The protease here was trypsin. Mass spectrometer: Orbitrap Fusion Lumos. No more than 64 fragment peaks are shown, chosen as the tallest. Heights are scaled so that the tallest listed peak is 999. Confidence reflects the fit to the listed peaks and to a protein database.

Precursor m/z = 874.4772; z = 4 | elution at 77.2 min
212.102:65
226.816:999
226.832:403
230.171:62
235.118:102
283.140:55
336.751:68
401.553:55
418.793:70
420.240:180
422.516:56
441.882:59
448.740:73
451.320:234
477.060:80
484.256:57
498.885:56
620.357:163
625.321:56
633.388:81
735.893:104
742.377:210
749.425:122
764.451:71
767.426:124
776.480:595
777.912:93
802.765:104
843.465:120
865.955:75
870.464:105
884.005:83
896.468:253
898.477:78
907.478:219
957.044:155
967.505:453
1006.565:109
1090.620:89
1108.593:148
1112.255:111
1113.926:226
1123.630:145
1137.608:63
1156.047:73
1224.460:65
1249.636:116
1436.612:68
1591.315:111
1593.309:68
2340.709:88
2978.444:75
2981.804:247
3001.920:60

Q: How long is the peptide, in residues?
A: It has 22 residues.

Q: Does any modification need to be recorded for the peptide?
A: Yes, this peptide has a TMTpro tag on the N-terminus, a TMTpro tag on K15 and a TMTpro tag on K22.

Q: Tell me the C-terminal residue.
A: The residue is lysine (K).

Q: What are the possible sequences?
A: [TMTpro]-DISFEAPNAPHVFQK[TMTpro]DWQPEVK[TMTpro] (secure, 99%)

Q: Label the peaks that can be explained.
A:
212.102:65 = ?
226.816:999 = ?
226.832:403 = ?
230.171:62 = ?
235.118:102 = ?
283.140:55 = int APN
336.751:68 = ?
401.553:55 = ?
418.793:70 = ?
420.240:180 = b1
422.516:56 = ?
441.882:59 = ?
448.740:73 = ?
451.320:234 = y1
477.060:80 = ?
484.256:57 = ?
498.885:56 = ?
620.357:163 = b3
625.321:56 = ?
633.388:81 = ?
735.893:104 = ?
742.377:210 = b11 2+
749.425:122 = y13 3+
764.451:71 = ?
767.426:124 = b4
776.480:595 = y4
777.912:93 = ?
802.765:104 = ?
843.465:120 = y16 3+
865.955:75 = ?
870.464:105 = ?
884.005:83 = ?
896.468:253 = b5
898.477:78 = ?
907.478:219 = ?
957.044:155 = y10 2+
967.505:453 = b6
1006.565:109 = y11 2+
1090.620:89 = y6
1108.593:148 = ?
1112.255:111 = ?
1113.926:226 = ?
1123.630:145 = y13 2+
1137.608:63 = ?
1156.047:73 = ?
1224.460:65 = ?
1249.636:116 = b9
1436.612:68 = ?
1591.315:111 = ?
1593.309:68 = ?
2340.709:88 = ?
2978.444:75 = ?
2981.804:247 = ?
3001.920:60 = ?

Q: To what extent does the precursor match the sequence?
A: The theoretical m/z is 874.4777, which gives an error of -0.5 ppm.

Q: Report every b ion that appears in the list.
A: b1, b3, b4, b5, b6, b9 and b11.

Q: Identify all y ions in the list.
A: y1, y4, y6, y10, y11, y13 and y16.